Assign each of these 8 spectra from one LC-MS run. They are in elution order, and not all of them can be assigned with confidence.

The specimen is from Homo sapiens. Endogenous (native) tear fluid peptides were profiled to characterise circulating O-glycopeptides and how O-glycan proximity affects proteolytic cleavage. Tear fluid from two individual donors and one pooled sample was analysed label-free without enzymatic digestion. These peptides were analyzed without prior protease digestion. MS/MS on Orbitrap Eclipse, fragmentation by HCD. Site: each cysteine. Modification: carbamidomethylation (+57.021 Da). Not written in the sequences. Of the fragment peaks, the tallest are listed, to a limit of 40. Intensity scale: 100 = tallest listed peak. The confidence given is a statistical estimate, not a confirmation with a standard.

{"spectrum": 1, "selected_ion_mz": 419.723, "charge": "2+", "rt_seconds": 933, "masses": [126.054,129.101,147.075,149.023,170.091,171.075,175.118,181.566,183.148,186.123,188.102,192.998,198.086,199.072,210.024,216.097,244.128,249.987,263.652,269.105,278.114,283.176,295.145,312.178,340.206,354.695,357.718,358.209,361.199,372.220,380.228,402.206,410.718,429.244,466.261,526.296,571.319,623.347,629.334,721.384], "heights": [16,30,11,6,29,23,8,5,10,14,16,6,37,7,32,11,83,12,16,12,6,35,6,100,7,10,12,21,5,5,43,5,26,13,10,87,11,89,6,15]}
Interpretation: QSPPGKPQ (98%)
Calculated mass: 837.4345 Da; Bonds covered: 6 of 7; Taxon: Homo sapiens
Peaks accounted for:
y1	147.075
int. GK	186.123
a2	188.102
b2-18	198.086
b2-17	199.072
b2	216.097
y2	244.128
y5^2	263.652
int. PGK	283.176
y6^2	312.178
y3	372.220
int. PPGK	380.228
precursor-18^2	410.718
y4	429.244
y5	526.296
y6	623.347

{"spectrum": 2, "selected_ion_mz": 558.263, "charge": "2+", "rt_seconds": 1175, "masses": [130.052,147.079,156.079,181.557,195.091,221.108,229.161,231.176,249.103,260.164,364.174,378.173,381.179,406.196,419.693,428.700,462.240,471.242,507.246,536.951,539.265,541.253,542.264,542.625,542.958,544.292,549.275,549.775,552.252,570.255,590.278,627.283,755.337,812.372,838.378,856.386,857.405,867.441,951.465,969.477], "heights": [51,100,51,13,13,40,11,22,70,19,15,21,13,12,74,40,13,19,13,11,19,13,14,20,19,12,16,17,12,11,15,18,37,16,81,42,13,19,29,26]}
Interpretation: unassigned

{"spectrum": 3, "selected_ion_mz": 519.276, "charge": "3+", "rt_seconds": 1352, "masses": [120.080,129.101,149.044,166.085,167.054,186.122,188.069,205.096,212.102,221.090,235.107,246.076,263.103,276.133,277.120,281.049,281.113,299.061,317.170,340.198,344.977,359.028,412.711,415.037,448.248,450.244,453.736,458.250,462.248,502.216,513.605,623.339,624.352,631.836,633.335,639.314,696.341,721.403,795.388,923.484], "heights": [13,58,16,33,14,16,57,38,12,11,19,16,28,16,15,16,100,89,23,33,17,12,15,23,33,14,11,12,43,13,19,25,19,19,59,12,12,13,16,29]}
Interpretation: KAGKGMHGGVPGGKQF (90%)
Calculated mass: 1554.8089 Da; Bonds covered: 4 of 15; Taxon: Homo sapiens
Peaks accounted for:
b3-18^2	120.080
y1	166.085
int. PGG	212.102
y2-18	276.133
y2-17	277.120
y6^2	317.170
int. PGGK	340.198
b9^2	412.711
b10-17^2	453.736
b10^2	462.248
precursor-17^3	513.605
b14^2	631.836
y6	633.335
b10	923.484

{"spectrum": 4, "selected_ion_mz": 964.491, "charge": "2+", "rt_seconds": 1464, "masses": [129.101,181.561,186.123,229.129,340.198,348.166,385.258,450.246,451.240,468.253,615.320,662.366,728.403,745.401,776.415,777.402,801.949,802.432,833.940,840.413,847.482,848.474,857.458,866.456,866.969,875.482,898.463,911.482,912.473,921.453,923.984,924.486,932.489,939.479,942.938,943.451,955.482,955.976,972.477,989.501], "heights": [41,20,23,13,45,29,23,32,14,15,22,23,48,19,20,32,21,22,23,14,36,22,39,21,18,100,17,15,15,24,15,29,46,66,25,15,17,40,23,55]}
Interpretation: KAGKGM(ox)HGGVPGGKQFIEN (90%)
Calculated mass: 1926.9734 Da; Bonds covered: 6 of 18; Taxon: Homo sapiens
Peaks accounted for:
int. PGGK	340.198
b4	385.258
int. PGGKQ	468.253
int. PGGKQF	615.320
b7-64	662.366
b9-64	776.415
b16^2	777.402
b17^2	833.940
b9	840.413
b10-64	875.482
b18^2	898.463
a10	911.482
precursor-64^2	932.489
b10	939.479
precursor-18^2	955.482
precursor-17^2	955.976
y9-17	972.477
y9	989.501

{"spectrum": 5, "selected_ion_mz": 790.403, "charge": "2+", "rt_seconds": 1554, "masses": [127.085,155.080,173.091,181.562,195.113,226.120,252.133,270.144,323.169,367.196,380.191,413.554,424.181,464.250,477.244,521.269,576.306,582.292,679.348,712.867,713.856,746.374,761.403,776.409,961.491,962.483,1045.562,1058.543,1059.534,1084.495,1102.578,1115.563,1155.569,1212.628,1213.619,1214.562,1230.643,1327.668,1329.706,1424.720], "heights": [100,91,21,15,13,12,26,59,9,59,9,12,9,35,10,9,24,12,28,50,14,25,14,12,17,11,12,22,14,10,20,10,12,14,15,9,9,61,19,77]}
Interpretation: no confident match
Seems to contain ions of: GPPPQGGNKPQGPPPPG/2 at m/z 789.90, with b2 155.080, y2 173.091, b3 252.133, y3 270.144, y4 367.196, y5 464.250, b5 477.244, y6 521.269, b11 1058.543, b12 1115.563, y14 1327.668, y15 1424.720

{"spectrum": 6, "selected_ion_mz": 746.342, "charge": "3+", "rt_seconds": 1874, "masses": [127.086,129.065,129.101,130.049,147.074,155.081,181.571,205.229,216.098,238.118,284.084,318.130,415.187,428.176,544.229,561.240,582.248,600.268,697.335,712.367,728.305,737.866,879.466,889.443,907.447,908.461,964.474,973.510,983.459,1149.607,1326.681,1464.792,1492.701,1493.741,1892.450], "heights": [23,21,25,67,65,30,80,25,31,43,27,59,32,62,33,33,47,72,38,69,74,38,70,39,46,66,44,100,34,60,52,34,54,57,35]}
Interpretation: EERQGPPLGGQQSQPSAGDGNQ (90%)
Calculated mass: 2236.0105 Da; Bonds covered: 6 of 21; Taxon: Homo sapiens
Peaks accounted for:
y1-18	129.065
y1-17	130.049
y1	147.074
int. SAG	216.098
b3	415.187
int. PSAGD	428.176
b5-18	582.248
b5	600.268
b8-18	889.443
b8	907.447
b9	964.474
b14	1492.701

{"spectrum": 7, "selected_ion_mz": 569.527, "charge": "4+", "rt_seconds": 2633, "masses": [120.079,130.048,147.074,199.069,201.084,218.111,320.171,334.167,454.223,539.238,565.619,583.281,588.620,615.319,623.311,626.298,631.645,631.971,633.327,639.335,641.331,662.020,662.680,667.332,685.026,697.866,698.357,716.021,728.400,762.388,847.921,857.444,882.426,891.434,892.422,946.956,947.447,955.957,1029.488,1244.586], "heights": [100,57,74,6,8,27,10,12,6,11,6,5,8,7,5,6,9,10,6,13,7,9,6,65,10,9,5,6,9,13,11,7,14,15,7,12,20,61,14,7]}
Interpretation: KGMHGGVPGGKQFIENGSEFAQ (90%)
Calculated mass: 2274.0852 Da; Bonds covered: 10 of 21; Taxon: Homo sapiens
Peaks accounted for:
Imm-F	120.079
y1-17	130.048
y1	147.074
y2-17	201.084
y2	218.111
b7^2	334.167
b4	454.223
b17^3	565.619
int. PGGKQF	615.319
a7	639.335
b13^2	641.331
b7	667.332
b14^2	697.866
b15^2	762.388
b17^2	847.921
b18-18^2	882.426
b18^2	891.434
b19-18^2	946.956
b19-17^2	947.447
b19^2	955.957
b20^2	1029.488

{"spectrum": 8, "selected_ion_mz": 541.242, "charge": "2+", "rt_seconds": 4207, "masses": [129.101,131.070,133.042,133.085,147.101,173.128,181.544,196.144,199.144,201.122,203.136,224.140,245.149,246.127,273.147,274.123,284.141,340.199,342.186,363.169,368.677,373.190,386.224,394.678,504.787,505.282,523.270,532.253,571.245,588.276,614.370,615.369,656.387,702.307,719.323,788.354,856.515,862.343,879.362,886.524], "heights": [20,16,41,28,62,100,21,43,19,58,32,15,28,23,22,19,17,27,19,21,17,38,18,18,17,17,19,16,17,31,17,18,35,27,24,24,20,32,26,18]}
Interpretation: none found